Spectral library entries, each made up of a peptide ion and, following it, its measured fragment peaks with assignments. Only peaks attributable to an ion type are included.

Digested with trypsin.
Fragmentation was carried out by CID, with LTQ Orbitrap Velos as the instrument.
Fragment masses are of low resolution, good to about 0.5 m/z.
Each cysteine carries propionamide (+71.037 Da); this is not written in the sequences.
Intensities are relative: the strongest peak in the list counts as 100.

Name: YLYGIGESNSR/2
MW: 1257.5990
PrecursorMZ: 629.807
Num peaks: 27
249.08 12 a2
277.10 12 b2
376.24 6 y3
440.21 7 b3
463.22 11 y4
469.18 2 a4
491.81 57 y9^2+
497.27 10 b4
582.33 21 a5
592.34 15 y5
610.32 45 b5
611.42 14 b5 isotope
620.63 31 precursor-H2O^2+
649.32 100 y6
650.33 21 y6 isotope
667.26 5 b6
762.48 15 y7
763.44 4 y7 isotope
778.42 2 b7-H2O
796.50 7 b7
797.52 2 b7 isotope
819.46 45 y8
820.46 13 y8 isotope
883.58 2 b8
982.48 51 y9
983.54 17 y9 isotope
997.50 2 b9
Confidence in the match: 0.99

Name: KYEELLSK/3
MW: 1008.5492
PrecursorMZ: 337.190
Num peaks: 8
211.09 7 b3^2+
230.63 17 y4^2+
234.13 32 y2
347.25 100 y3
388.77 22 b6^2+
460.41 15 y4
550.33 88 b4
663.42 27 b5
Confidence in the match: 0.98